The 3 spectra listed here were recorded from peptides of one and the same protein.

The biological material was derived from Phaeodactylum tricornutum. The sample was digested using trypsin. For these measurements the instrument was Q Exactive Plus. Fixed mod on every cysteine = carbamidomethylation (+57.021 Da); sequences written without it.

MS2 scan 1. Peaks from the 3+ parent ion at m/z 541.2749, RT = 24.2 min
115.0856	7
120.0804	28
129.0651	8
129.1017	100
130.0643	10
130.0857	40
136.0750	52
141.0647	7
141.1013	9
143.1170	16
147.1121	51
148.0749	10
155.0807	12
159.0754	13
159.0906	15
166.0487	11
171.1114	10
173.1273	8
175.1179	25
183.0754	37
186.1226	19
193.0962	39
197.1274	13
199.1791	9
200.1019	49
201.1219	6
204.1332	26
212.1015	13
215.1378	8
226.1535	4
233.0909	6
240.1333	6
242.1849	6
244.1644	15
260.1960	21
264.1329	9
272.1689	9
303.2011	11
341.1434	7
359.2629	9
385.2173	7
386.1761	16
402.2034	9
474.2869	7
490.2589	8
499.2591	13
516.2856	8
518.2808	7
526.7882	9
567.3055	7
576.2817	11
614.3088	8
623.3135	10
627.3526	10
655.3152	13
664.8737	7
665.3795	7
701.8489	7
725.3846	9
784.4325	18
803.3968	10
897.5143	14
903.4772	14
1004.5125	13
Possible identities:
1) AQLGTM[Oxidation]TGDEKDVLK (99%)
Assigned peaks: 147.1121 y1 +K, 260.1960 y2 +L, 359.2629 y3 +V, 474.2869 y4 +D, 903.4772 y8, 1004.5125 y9 +T, 576.2817 y10²⁺ +M[Oxidation], 655.3152 y12²⁺ +GT, 200.1019 b2 +AQ, 129.1017 y1-H2O, 130.0857 y1-NH3, 242.1849 y2-H2O, 623.3135 y12-CH4SO²⁺, 183.0754 b2-NH3

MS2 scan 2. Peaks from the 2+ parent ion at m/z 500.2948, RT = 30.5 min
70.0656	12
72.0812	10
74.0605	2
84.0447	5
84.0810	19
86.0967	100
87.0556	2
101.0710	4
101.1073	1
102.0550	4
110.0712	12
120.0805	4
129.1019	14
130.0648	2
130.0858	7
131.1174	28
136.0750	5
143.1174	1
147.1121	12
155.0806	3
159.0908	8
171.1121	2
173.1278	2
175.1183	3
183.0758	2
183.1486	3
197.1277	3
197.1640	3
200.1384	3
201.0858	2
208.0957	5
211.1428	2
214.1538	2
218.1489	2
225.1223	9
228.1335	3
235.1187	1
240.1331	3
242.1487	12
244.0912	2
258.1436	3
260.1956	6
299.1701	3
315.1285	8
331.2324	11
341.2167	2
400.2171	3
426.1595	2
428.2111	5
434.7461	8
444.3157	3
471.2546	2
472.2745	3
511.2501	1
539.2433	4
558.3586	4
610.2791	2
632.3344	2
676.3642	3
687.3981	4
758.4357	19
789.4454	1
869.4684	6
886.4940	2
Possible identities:
1) LQAENIALK (99%)
Assigned peaks: 147.1121 y1 +K, 260.1956 y2 +L, 331.2324 y3 +A, 444.3157 y4 +I, 558.3586 y5 +N, 687.3981 y6 +E, 758.4357 y7 +A, 886.4940 y8 +Q, 242.1487 b2 +LQ, 129.1019 y1-H2O, 130.0858 y1-NH3, 869.4684 y8-NH3, 434.7461 y8-H2O²⁺, 225.1223 b2-NH3, 539.2433 b5-NH3, 214.1538 a2, 183.0758 int(AE-H2O), 200.1384 int(NI-CO), 201.0858 int(AE), 228.1335 int(NI), 244.0912 int(EN), 299.1701 int(NIA), 315.1285 int(AEN), 428.2111 int(AENI), 84.0447 immonium E-H2O, 84.0810 immonium K-NH3, 86.0967 immonium L/I, 87.0556 immonium N, 101.0710 immonium Q, 101.1073 immonium K, 102.0550 immonium E

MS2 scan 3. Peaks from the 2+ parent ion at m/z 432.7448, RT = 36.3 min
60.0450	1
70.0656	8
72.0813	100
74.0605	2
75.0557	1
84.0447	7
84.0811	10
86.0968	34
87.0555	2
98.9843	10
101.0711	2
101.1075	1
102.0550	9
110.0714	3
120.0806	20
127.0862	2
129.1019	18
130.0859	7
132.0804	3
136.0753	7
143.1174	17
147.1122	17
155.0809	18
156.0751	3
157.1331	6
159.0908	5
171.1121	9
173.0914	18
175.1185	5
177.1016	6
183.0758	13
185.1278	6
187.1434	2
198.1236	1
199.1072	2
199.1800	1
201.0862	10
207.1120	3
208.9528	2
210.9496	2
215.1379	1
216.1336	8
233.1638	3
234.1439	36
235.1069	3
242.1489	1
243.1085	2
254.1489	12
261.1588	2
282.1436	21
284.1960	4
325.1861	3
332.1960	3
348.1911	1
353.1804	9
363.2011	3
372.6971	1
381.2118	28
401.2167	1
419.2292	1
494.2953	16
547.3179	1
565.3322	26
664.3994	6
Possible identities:
1) EAVALFSK (99%)
Assigned peaks: 147.1122 y1 +K, 234.1439 y2 +S, 381.2118 y3 +F, 494.2953 y4 +L, 565.3322 y5 +A, 664.3994 y6 +V, 201.0862 b2 +EA, 129.1019 y1-H2O, 130.0859 y1-NH3, 216.1336 y2-H2O, 363.2011 y3-H2O, 547.3179 y5-H2O, 183.0758 b2-H2O, 282.1436 b3-H2O, 353.1804 b4-H2O, 102.0550 a1, 173.0914 a2, 143.1174 int(AV-CO), 157.1331 int(AL-CO), 171.1121 int(AV), 185.1278 int(AL), 207.1120 int(FS-CO), 233.1638 int(LF-CO), 235.1069 int(FS), 242.1489 int(AVA), 261.1588 int(LF), 284.1960 int(VAL), 332.1960 int(ALF), 348.1911 int(LFS), 419.2292 int(ALFS), 60.0450 immonium S, 72.0813 immonium V, 84.0447 immonium E-H2O, 84.0811 immonium K-NH3, 86.0968 immonium L/I, 101.1075 immonium K, 120.0806 immonium F

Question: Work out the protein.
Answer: EH domain-containing protein (PTTT1_LOCUS121, A0A8J9RY42).

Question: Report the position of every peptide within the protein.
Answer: EAVALFSK (207-214), LQAENIALK (490-498), AQLGTMTGDEKDVLK (499-513).

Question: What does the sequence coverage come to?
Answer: 32 of its 557 residues (6%).